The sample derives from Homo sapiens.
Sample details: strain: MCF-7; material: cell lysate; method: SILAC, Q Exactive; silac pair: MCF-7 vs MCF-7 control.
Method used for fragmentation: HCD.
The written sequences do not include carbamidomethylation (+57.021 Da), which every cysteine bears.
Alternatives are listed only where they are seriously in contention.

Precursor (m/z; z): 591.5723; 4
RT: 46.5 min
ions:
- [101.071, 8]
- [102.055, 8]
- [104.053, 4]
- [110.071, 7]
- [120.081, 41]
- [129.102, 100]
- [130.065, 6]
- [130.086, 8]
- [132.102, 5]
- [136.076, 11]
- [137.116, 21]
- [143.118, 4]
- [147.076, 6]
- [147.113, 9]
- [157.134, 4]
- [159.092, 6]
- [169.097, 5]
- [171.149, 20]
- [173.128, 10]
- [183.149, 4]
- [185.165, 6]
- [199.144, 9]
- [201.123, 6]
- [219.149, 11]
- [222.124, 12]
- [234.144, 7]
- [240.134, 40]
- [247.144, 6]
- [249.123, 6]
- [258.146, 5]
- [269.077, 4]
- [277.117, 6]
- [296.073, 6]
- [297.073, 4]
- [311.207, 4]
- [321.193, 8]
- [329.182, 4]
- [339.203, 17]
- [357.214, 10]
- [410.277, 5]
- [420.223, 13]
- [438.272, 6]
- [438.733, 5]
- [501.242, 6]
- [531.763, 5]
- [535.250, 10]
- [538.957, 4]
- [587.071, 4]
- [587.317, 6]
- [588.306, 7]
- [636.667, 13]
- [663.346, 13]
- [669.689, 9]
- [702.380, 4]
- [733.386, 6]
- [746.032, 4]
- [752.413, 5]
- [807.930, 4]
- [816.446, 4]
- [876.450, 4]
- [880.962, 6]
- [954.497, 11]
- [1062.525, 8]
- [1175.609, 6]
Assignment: EKVVFEQTKVIADNVKDWSK
Confidence: confident
Modified residues: none | Elemental formula: C107H171N27O33 | Precursor error: +2.9 ppm | Source protein: Triosephosphate isomerase (TPI1, P60174) | Taxon: Homo sapiens | Precursor neutral mass: 2362.260 Da | Order not shown by the fragments: E1-K2, T8-V10, A12-D13, N14-V15
Peak labels: 147.113 [y1 +K], 234.144 [y2 +S], 420.223 [y3 +W], 535.250 [y4 +D], 663.346 [y5 +K], 876.450 [y7 +NV], 438.733 [y7++], 1062.525 [y9 +AD], 531.763 [y9++], 1175.609 [y10 +I], 588.306 [y10++], 752.413 [y13++ +TKV], 816.446 [y14++ +Q], 880.962 [y15++ +E], 954.497 [y16++ +F], 636.667 [y16+++], 669.689 [y17+++ +V], 258.146 [b2 +EK], 357.214 [b3 +V], 129.102 [y1-H2O], 130.086 [y1-NH3], 807.930 [y14-NH3++], 240.134 [b2-H2O], 339.203 [b3-H2O], 438.272 [b4-H2O], 102.055 [a1], 587.071 [precursor-H2O++++], 587.317 [precursor-NH3++++], 171.149 [internal VV-CO], 199.144 [internal VV], 219.149 [internal VF-CO], 247.144 [internal VF], 249.123 [internal FE-CO], 277.117 [internal FE], 101.071 [imm. Q], 120.081 [imm. F], 159.092 [imm. W]